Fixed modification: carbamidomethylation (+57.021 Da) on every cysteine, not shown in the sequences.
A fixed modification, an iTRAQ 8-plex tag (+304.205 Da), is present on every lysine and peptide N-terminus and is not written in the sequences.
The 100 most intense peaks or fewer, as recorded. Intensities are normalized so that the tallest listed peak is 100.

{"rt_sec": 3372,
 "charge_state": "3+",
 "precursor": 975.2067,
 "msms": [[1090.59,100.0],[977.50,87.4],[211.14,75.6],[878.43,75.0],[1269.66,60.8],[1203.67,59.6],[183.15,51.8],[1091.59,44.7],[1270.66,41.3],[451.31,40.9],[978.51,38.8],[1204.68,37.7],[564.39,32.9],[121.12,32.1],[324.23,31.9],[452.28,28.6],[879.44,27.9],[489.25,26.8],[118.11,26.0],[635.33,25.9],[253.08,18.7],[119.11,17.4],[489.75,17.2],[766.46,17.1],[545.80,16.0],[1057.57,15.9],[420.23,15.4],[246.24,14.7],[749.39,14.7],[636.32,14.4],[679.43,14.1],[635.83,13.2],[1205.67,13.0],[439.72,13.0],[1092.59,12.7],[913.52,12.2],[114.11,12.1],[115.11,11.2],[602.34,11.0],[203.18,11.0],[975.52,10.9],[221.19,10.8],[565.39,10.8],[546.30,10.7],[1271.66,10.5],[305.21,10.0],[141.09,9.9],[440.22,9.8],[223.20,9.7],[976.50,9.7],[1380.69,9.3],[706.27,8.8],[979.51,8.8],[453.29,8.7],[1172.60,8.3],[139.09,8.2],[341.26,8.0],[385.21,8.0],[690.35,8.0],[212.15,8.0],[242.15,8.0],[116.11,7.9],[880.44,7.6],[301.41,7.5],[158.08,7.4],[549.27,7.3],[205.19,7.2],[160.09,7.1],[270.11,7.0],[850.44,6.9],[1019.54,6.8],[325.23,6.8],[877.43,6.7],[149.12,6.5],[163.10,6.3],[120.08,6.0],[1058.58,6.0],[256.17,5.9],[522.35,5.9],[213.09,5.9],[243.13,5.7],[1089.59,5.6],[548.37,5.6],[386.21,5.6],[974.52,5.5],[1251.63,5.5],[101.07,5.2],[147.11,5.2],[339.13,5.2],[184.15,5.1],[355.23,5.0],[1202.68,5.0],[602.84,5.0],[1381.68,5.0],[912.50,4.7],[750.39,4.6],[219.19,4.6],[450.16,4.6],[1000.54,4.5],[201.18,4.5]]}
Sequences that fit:
- DESLEVLLPLLQPDGSFSDLK [99%]
Modifications: only the fixed ones
Calculated monoisotopic mass: 2922.6051 Da
Precursor mass error: -2.3 ppm
Backbone bonds with an ion: 17 of 20
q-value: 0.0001
Source protein: Protein containing Polysaccharide lyase family 8, central (C7M84_023749, A0A3R7QLT7)
Taxon: Penaeus vannamei
Neutral mass: 2922.598 Da
Cleavage: one end was not made by the enzyme
Stretches of unproven order: P9-Q12
Fragment matches: b7+ at 1090.59; b6+ at 977.50; int. LP at 211.14; b5+ at 878.43; y9+ at 1269.66; b8+ at 1203.67; int. LP-CO at 183.15; b7+ iso1 at 1091.59; y9+ iso1 at 1270.66; y1+ at 451.31; b6+ iso1 at 978.51; b8+ iso1 at 1204.68; y2+ at 564.39; tag reporter at 121.12; int. LLP at 324.23; int. PLLQ at 452.28; b5+ iso1 at 879.44; tag reporter at 118.11; y9++ at 635.33; tag reporter at 119.11; y4+ at 766.46; y7+ at 1057.57; b1+ at 420.23; b4+ at 749.39; b3+ at 636.32; y3+ at 679.43; y9++ iso1 at 635.83; b8+ iso2 at 1205.67; b7+ iso2 at 1092.59; y5+ at 913.52; tag reporter at 114.11; tag reporter at 115.11; y2+ iso1 at 565.39; y9+ iso2 at 1271.66; y10-NH3+ at 1380.69; b6+ iso2 at 979.51; int. PLLQ iso1 at 453.29; y8+ at 1172.60; y10-H2O++ at 690.35; int. LP iso1 at 212.15; int. LQ at 242.15; tag reporter at 116.11; b5+ iso2 at 880.44; b2+ at 549.27; int. PDG at 270.11; a5+ at 850.44; int. LLP iso1 at 325.23; y7+ iso1 at 1058.58; int. PD at 213.09; int. LE at 243.13; y9-H2O+ at 1251.63; imm. Q at 101.07; int. LP-CO iso1 at 184.15; int. LLQ at 355.23; y6+ at 1000.54

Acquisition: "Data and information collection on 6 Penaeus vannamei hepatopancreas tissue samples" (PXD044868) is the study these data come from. Organism(s): Penaeus vannamei. The sample: material: hepatopancreas; treatment: white spot syndrome virus infection; time: 12 h post infection. Digestion protease: trypsin. Instrument for these spectra: Q Exactive HF.